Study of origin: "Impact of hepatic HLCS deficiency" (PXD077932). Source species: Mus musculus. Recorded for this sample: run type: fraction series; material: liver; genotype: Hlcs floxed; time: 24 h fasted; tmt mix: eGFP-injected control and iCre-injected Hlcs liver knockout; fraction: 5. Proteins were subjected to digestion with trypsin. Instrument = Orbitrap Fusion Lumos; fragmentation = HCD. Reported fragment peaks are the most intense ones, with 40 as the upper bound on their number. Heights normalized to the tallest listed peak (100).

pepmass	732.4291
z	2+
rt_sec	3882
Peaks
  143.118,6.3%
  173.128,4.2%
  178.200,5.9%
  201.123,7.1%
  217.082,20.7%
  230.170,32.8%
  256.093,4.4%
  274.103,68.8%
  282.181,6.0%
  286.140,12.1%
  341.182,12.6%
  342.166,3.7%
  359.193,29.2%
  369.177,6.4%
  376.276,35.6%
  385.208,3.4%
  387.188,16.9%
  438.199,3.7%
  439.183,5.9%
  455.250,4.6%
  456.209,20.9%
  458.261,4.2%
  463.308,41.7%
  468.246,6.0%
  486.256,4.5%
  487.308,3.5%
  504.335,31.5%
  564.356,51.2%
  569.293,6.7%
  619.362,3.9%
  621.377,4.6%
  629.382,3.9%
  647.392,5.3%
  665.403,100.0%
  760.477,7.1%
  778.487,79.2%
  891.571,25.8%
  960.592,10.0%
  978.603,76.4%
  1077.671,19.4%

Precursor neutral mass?
1462.844 Da, i.e. (m/z − 1.00728) × 2.

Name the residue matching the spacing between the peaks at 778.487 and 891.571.
The residue mass of leucine or isoleucine (L/I) is 113.084, which matches the gap of 113.084.

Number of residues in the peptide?
It has 12 residues.

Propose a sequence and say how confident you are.
TDGLVSLLTTSK(tmt)
Confidence: high

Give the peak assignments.
376.276 y1, 463.308 y2, 564.356 y3, 665.403 y4, 778.487 y5, 891.571 y6, 978.603 y7, 1077.671 y8, 217.082 b2, 274.103 b3, 387.188 b4, 486.256 b5, 647.392 y4-H2O, 760.477 y5-H2O, 960.592 y7-H2O, 256.093 b3-H2O, 369.177 b4-H2O, 468.246 b5-H2O, 359.193 a4, 458.261 a5, 173.128 int SL-CO, 201.123 int SL, 286.140 int DGL, 385.208 int DGLV, 230.170 tag ion